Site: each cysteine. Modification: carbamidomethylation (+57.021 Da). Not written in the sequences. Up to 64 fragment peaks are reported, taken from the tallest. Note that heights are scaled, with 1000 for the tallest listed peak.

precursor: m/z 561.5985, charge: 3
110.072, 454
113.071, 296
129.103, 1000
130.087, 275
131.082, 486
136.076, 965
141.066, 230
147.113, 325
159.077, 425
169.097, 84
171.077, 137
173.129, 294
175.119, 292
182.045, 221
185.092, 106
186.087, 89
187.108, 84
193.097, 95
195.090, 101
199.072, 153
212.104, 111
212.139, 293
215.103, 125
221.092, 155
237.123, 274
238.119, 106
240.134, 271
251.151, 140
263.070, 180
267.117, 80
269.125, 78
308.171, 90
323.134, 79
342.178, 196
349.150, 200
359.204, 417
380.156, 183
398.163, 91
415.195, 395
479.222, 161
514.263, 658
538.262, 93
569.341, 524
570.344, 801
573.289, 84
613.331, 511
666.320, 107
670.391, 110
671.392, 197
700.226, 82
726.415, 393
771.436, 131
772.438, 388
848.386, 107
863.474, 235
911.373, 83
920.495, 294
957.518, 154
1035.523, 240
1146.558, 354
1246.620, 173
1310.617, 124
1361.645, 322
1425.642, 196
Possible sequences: {"GTVDM(ox)QDGHLVVN(-nh3)GNK": "speculative, 35%", "GTVDM(ox)QDGHLVVNGN(-nh3)K": "speculative, 35%"}
The peaks do not settle the modification site.
Neutral mass: 1681.774 Da
Annotated peaks, assuming the first: 147.113 = y1, 131.082 = y2^2+, 415.195 = y4, 514.263 = y5, 613.331 = y6, 726.415 = y7, 863.474 = y8, 920.495 = y9, 1035.523 = y10, 1310.617 = y12, 1425.642 = y13, 159.077 = b2, 129.103 = y1-18, 130.087 = y1-17, 1146.558 = y11-17, 573.289 = y11-18^2+, 1246.620 = y12-64, 1361.645 = y13-64, 141.066 = b2-18, 240.134 = b3-18, 308.171 = int(GHL), 110.072 = imm. H

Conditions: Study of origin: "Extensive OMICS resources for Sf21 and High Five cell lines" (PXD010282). The study covers Spodoptera frugiperda and Trichoplusia ni. Sample details: strain: Sf21; material: cells; extract: tryptic peptides, high pH reversed-phase prefractionated; method: MaxQuant Andromeda peak list, HCD FTMS. Digestion was done with trypsin. The peak lists were processed by MaxQuant, which moves fragments of known charge to their 1+ m/z.